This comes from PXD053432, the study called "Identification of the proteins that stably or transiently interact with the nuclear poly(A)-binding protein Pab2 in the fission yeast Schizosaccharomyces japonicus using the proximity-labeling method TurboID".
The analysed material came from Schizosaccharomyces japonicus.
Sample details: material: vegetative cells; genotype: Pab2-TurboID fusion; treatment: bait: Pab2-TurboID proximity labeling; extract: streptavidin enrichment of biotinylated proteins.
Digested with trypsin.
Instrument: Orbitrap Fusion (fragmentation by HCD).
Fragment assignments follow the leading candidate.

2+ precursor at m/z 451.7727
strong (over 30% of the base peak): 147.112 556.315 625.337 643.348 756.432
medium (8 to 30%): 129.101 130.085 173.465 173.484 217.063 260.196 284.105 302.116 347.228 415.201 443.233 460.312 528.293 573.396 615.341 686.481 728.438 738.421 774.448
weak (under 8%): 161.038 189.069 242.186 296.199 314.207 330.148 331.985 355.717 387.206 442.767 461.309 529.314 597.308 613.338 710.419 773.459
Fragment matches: y1 (147.112); y2 (260.196); y4 (460.312); y5 (573.396); b3 (330.148); b4 (443.233); b6 (643.348); b7 (756.432); y1-18 (129.101); y1-17 (130.085); y2-18 (242.186); b6-18 (625.337); b7-18 (738.421); a7 (728.438); p-18^2 (442.767); internal ISL-18 (296.199); internal ISL (314.207)
Leading candidate: MPTISLIK, medium